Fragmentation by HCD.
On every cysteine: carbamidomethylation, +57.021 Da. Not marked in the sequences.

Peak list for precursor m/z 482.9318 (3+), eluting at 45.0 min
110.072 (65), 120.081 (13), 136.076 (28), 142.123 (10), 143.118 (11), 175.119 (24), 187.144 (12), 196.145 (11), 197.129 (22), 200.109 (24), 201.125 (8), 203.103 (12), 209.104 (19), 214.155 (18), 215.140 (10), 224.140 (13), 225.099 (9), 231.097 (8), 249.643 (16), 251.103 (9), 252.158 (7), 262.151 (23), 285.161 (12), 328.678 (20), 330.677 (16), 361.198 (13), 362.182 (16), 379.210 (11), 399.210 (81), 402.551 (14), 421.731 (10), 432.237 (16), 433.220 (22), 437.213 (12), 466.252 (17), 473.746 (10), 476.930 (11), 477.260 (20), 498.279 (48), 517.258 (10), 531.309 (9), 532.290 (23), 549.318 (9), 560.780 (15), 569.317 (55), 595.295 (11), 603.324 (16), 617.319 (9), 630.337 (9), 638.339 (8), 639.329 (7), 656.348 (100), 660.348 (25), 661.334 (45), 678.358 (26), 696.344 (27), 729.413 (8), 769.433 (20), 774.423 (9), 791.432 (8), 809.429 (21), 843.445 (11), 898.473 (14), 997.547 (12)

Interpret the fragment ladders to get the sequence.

Given a precursor m/z of 482.9318 and a charge of 3+, the neutral mass equals 1445.774 Da.

y series (read from the C-terminus; start 19.018, water plus a proton):
y1 175.119: +156.101 = R
y2 262.151: +87.032 = S
y3 399.210: +137.059 = H
y4 498.279: +99.069 = V
y5 569.317: +71.038 = A
y6 656.348: +87.031 = S
y7 769.433: +113.085 = L/I
y8 898.473: +129.040 = E
y9 997.547: +99.074 = V
From the final y ion to the full peptide (MH+): 449.23 = an open gap

b series, reading in from the N-terminus, initial value a proton (1.007):
b 379.210: +378.203 = an open gap
b 549.318: +170.108 = a gap (could be A + V, or G + L/I, in either order)
b 678.358: +129.040 = E

Given the precursor mass, the b ion at 379.210 and the y ion at 997.547 break bonds that are 71.03 apart: A

So far the sequence reads [378.203]AVELSAVHSR, with masses in place of the unread parts. Read L as L or I.

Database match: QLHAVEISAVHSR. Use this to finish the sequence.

QLH weighs 378.202, for the gap of 378.203.
Peptide mass: 1445.774 Da (calculated).

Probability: 99%
Fragment annotation: {"175.12": "y1", "262.15": "y2", "399.21": "y3", "200.11": "y3++", "498.28": "y4", "249.64": "y4++", "569.32": "y5", "285.16": "y5++", "656.35": "y6", "328.68": "y6++", "769.43": "y7", "898.47": "y8", "997.55": "y9", "603.32": "y11++", "402.55": "y11+++", "379.21": "b3", "549.32": "b5", "678.36": "b6", "638.34": "y6-H2O", "224.14": "b2-H2O", "361.20": "b3-H2O", "362.18": "b3-NH3", "432.24": "b4-H2O", "433.22": "b4-NH3", "531.31": "b5-H2O", "532.29": "b5-NH3", "660.35": "b6-H2O", "661.33": "b6-NH3", "330.68": "b6-H2O++", "466.25": "b9-H2O++", "214.16": "a2", "476.93": "precursor-H2O+++", "477.26": "precursor-NH3+++", "201.13": "internal IS", "209.10": "internal HA", "225.10": "internal HS", "437.21": "internal HAVE", "110.07": "Imm-H"}